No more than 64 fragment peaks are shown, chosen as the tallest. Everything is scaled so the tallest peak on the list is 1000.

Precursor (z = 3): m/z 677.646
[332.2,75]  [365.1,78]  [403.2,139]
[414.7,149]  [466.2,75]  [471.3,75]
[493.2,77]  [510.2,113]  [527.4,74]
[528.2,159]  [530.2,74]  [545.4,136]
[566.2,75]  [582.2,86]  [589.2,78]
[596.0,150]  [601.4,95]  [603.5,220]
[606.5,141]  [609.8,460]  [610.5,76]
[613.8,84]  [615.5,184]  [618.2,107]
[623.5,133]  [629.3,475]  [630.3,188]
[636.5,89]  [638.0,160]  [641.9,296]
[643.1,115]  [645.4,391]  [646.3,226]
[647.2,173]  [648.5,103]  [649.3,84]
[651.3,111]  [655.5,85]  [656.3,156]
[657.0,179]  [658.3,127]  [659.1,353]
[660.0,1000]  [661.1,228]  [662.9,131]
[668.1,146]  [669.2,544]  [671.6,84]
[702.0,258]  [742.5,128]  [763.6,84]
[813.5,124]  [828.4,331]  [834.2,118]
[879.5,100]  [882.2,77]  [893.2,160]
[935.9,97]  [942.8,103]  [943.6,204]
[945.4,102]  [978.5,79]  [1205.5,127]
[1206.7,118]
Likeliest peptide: FPGFDPNQDAEALYTAM[+15.9949]K
Certainty: 90%
Molecular formula: C91H131N21O30S | Calculated monoisotopic mass: 2029.9091 Da | Bonds covered: 6 of 17 | Source protein: Annexin A6 (ANXA6, P08133) | Residues: 17-34 | Protein's organism: Homo sapiens | Precursor neutral mass: 2029.916 Da | Cleavage: one end was not made by the enzyme | Stretches of unproven order: F1-A10, A16-K18
Peak assignments: [(365.1, "y3"), (466.2, "y4"), (545.4, "b10²⁺"), (609.8, "b11²⁺"), (629.3, "y5"), (630.3, "y5 isotope"), (636.5, "b12-H2O²⁺"), (645.4, "b12²⁺"), (702.0, "b13²⁺"), (742.5, "y6"), (813.5, "y7"), (834.2, "b15²⁺"), (942.8, "b17²⁺ or y17²⁺")]

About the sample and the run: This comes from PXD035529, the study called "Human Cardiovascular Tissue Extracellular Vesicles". Sample conditions: organism: Homo sapiens; material: carotid artery tissue extracellular vesicles. The proteins had been digested by trypsin. Fragmentation by CID; spectra measured on Orbitrap Fusion Lumos. The fragment scans are low resolution (about ±0.5 m/z).